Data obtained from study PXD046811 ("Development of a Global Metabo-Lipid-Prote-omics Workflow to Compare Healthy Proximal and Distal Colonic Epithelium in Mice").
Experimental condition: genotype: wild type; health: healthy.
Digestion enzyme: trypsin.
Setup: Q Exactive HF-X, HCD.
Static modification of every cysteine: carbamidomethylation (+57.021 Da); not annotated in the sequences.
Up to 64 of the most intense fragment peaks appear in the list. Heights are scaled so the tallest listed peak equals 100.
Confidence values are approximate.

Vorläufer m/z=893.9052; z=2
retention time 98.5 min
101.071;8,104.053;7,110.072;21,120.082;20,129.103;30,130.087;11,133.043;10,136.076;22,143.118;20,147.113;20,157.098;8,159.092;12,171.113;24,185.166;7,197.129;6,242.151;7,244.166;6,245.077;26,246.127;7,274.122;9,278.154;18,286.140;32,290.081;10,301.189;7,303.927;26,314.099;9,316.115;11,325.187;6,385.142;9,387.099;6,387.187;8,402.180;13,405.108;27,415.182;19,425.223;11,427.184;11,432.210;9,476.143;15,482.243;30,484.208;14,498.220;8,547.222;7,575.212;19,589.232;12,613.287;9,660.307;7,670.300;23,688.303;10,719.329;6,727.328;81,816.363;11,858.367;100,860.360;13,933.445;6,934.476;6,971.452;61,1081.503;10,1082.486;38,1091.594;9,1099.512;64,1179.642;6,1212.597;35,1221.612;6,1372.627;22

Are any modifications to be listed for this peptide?
No reportable modification.

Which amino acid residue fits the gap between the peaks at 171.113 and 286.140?
The two peaks differ by 115.027; this matches aspartate (D), residue mass 115.027.

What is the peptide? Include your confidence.
VADECIQIMGGMGFMK
Match probability: 99%
Competing matches: none

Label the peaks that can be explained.
101.07 (immonium Q), 104.05 (immonium M), 120.08 (immonium F), 129.10 (y1-H2O), 130.09 (y1-NH3), 133.04 (immonium C(cam)), 143.12 (a2), 147.11 (y1), 171.11 (b2), 242.15 (int(IQ)), 245.08 (int(DE)), 246.13 (int(CI-CO)), 274.12 (int(CI)), 278.15 (y2), 286.14 (b3), 290.08 (int(EC)), 316.12 (int(ADE)), 387.10 (int(DEC-H2O)), 387.19 (a4), 402.18 (int(CIQ)), 405.11 (int(DEC)), 415.18 (b4), 425.22 (y3), 476.14 (int(ADEC)), 482.24 (y4), 547.22 (a5), 575.21 (b5), 613.29 (y5), 660.31 (a6), 670.30 (y6), 688.30 (b6), 727.33 (y7), 816.36 (b7), 858.37 (y8), 971.45 (y9), 1082.49 (y10-NH3), 1099.51 (y10), 1212.60 (y11), 1372.63 (y12)

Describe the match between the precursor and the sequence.
+2.0 ppm, based on a calculated m/z of 893.9034.

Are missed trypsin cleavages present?
Count: 0.